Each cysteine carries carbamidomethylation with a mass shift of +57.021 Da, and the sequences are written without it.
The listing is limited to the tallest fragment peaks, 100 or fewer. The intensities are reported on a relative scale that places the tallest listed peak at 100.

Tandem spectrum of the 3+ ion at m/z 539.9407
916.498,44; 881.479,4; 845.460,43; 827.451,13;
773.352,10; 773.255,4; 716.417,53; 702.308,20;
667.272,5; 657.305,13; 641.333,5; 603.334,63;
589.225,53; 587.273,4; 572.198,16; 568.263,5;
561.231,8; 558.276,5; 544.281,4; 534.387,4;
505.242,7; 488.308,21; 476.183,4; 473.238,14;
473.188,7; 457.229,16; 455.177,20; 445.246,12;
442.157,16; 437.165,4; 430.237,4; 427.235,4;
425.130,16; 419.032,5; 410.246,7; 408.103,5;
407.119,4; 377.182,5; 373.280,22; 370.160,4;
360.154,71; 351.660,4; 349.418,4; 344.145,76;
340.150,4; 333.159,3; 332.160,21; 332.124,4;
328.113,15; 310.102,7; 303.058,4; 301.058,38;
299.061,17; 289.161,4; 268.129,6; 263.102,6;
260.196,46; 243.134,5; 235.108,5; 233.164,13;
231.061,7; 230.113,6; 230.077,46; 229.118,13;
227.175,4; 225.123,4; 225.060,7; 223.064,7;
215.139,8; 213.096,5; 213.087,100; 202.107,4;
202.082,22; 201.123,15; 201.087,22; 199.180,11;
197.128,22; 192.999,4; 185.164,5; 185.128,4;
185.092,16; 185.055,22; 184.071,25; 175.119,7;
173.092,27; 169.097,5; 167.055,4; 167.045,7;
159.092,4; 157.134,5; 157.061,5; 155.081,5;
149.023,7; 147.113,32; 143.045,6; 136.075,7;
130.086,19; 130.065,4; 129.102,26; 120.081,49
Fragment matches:
* 147.113 = y1
* 260.196 = y2
* 373.280 = y3
* 488.308 = y4
* 603.334 = y5
* 716.417 = y6
* 845.460 = y7
* 916.498 = y8
* 230.077 = b2
* 442.157 = b4
* 589.225 = b5
* 702.308 = b6
* 773.352 = b7
* 129.102 = y1-H2O
* 130.086 = y1-NH3
* 827.451 = y7-H2O
* 310.102 = b3-NH3
* 425.130 = b4-NH3
* 572.198 = b5-NH3
* 202.082 = a2
* 561.231 = a5
* 157.134 = LA-CO internal
* 173.092 = AE-CO internal
* 185.092 = DP-CO internal
* 185.128 = LA internal
* 199.180 = LL-CO internal
* 201.087 = AE internal
* 201.123 = LD-CO internal
* 213.087 = DP internal
* 215.139 = EL-CO internal
* 225.123 = EL-H2O internal
* 227.175 = LL internal
* 229.118 = LD internal
* 231.061 = DD internal
* 235.108 = DF-CO internal
* 243.134 = EL internal
* 263.102 = DF internal
* 328.113 = DPD internal
* 344.145 = LDD internal
* 360.154 = PDF internal
* 457.229 = LDDL internal
* 473.188 = ELDD internal
* 473.238 = PDFL internal
* 120.081 = imm. F
Possible peptides:
#1 NDPDFLAELDDLLK, almost certain, 99%
Formula: C72H112N16O26
Mass error: +4.3 ppm
Intensity explained: 72%
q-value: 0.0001
Source protein: Tryptophan synthase beta chain (trpB, A3DFB4)
Protein positions: 34-47
Stretches of unproven order: N1-D2, P3-D4

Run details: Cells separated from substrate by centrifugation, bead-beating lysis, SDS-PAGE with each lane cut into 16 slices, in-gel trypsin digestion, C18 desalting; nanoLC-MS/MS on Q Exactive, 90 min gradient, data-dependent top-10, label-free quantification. Cleavage enzyme: trypsin. Instrument = Q Exactive; fragmentation = HCD.